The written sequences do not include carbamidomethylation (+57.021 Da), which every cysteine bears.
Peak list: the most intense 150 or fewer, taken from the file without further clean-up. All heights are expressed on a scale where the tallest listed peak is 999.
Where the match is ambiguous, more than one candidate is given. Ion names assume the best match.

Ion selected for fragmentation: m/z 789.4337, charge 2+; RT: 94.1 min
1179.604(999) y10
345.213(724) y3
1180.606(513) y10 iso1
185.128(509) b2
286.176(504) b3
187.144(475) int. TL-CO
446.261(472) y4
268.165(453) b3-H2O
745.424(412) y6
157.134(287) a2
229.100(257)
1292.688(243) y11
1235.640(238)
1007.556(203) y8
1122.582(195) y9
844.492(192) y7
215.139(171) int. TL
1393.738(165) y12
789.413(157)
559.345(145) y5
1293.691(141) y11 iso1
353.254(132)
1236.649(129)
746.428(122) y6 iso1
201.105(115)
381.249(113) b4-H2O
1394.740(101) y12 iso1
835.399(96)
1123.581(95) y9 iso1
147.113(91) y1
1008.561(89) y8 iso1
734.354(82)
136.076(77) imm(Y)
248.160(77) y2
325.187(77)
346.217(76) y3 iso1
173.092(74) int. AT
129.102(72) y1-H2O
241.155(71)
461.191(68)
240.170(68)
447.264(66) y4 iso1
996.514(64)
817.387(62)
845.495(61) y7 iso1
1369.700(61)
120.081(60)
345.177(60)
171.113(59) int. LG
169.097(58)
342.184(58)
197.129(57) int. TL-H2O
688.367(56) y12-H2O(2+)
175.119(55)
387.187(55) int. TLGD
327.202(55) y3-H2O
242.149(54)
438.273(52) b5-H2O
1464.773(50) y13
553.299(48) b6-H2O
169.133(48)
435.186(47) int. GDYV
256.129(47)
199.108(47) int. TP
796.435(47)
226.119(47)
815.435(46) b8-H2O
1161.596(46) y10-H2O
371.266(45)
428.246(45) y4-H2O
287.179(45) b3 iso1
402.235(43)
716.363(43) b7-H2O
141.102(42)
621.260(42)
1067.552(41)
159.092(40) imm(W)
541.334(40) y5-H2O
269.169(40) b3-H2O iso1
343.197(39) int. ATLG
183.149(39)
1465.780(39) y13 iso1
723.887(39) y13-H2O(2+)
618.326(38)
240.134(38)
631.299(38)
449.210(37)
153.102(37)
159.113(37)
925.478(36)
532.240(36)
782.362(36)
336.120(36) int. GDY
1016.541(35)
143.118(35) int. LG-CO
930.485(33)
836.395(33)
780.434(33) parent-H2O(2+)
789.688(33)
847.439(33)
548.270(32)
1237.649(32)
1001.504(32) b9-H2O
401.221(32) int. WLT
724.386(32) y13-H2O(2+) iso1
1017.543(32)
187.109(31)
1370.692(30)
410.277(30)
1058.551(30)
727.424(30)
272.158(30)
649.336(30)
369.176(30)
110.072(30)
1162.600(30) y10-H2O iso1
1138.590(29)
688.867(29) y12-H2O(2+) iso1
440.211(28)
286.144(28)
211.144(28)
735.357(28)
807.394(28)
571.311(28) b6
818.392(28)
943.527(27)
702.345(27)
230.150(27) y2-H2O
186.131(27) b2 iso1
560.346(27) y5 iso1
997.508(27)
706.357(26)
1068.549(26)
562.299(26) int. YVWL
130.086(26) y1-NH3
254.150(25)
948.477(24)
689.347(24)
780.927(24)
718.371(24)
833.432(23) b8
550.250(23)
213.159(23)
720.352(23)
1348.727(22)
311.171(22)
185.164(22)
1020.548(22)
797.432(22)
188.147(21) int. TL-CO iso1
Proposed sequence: LATLGDYVWLTPTK
ID confidence: 0.99
Precursor error: +1.7 ppm; Share of listed intensity explained: 70%; Protein: Methanethiol oxidase (EHO51_17375, A0A3G8MA19); Precursor neutral mass: 1576.853 Da

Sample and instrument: The specimen is from Methylocystis hydrogenophila. Experimental condition: strain: SC2; material: cells. Proteins were proteolysed with trypsin. Instrument: Q Exactive.